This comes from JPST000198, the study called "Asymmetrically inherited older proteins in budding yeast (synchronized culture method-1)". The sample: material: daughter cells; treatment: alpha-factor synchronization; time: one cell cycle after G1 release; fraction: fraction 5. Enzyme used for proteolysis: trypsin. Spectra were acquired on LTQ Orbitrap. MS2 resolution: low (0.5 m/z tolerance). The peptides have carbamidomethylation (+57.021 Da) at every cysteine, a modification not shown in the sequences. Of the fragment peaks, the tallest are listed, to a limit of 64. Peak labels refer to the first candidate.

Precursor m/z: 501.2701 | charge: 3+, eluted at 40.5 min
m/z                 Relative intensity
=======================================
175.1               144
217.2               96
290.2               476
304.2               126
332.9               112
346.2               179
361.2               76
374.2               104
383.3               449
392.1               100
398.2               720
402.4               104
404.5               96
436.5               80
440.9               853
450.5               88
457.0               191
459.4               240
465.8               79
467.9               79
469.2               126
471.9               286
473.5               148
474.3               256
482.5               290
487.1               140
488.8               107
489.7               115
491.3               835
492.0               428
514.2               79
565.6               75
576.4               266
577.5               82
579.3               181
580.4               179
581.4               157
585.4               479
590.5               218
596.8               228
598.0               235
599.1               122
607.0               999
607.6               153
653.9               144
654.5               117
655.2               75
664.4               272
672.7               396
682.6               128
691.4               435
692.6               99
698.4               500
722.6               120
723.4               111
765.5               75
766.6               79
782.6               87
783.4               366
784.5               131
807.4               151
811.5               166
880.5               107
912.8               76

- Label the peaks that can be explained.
  607.0 [b(11)(2+)] | 698.4 [b(6)] | 585.4 [b(5)] | 290.2 [y(2)] | 691.4 [y(6)] | 664.4 [b(12)(2+) or y(12)-H2O(2+)] | 459.4 [y(8)(2+)] | 598.0 [b(11)-H2O(2+)] | 590.5 [y(5)] | 457.0 [b(8)(2+)] | 346.2 [y(6)(2+)] | 811.5 [b(7)] | 175.1 [y(1)] | 692.6 [y(6) M+1] | 912.8 [b(8)]

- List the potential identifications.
  REAIDIITGKDDR (confidence 99%)

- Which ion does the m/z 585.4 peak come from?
  It is b(5) at m/z 585.4: the first 5 residues (REAID), charge 1+.

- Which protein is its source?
  Phospho-2-dehydro-3-deoxyheptonate aldolase, tyrosine-inhibited (ARO4, P32449), residues 56 to 68.

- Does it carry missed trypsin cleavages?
  The missed-cleavage count is 2, with no cut after R1 and K10.

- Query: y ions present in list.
  y1, y2, y5, y6 and y8.